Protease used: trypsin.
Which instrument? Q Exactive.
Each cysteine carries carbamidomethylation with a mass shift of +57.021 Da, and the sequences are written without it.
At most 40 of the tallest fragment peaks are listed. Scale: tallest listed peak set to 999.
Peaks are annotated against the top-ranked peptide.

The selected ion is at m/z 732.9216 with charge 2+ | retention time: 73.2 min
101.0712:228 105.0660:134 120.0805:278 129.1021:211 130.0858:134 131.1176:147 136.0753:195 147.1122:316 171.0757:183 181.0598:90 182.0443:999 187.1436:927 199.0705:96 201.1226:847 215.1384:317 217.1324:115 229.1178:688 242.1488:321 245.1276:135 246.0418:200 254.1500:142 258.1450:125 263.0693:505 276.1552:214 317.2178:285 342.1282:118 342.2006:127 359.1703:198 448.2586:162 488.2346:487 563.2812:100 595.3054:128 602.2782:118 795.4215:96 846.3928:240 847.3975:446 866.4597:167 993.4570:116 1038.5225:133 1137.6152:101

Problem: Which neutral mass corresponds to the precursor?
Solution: With 1.00728 as the proton mass, (m/z − 1.00728) × 2 = 1463.829 Da.

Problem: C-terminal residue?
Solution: K (lysine).

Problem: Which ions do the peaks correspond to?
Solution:
* 147.1122 = y1
* 317.2178 = y3
* 595.3054 = y5
* 795.4215 = y7
* 866.4597 = y8
* 1137.6152 = y11
* 215.1384 = b2
* 129.1021 = y1-18
* 130.0858 = y1-17
* 187.1436 = a2
* 136.0753 = Imm-Y

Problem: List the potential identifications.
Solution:
- TIIGTIATVYDGLK - 0.99
Another precursor seems to contribute: DLLQFPFNPDEK, 2+, precursor 731.86. Ions: b2 229.1178, y2 276.1552, b3 342.2006, y4 488.2346, y5 602.2782, y7 846.3928